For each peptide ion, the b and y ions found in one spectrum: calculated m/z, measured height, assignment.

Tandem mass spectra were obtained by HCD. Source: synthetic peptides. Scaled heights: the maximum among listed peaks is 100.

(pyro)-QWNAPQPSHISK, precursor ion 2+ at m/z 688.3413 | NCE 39
147.113 9 y1
234.145 21 y2
298.119 70 b2
347.229 10 y3
412.162 100 b3
447.246 4 y8(2+)
483.199 16 b4
484.288 14 y4
571.320 6 y5
615.289 1 b11(2+)
668.373 54 y6
893.484 18 y8
964.521 2 y9

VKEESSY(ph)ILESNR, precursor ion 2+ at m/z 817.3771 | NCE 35
175.119 38 y1
228.171 50 b2
289.162 11 y2
357.213 36 b3
376.194 73 y3
486.256 6 b4
505.237 42 y4
618.321 62 y5
731.405 41 y6
767.843 57 y12(2+)
974.434 31 y7
1061.466 49 y8
1148.498 100 y9
1277.541 39 y10
1406.583 39 y11

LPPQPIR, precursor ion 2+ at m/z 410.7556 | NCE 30
175.119 7 y1
211.144 11 b2
305.687 19 y5(2+)
354.214 71 y6(2+)
385.256 13 y3
513.314 5 y4
610.367 100 y5
707.420 6 y6

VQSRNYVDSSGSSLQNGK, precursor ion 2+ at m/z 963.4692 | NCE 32
204.134 5 y2
318.177 9 y3
446.236 4 y4
471.267 1 b4
559.320 2 y5
646.352 2 y6
748.374 2 b6
790.405 2 y8
847.442 5 b7
962.469 13 b8
964.469 100 y10
1049.501 3 b9
1136.533 2 b10
1480.703 2 b14
1608.761 1 b15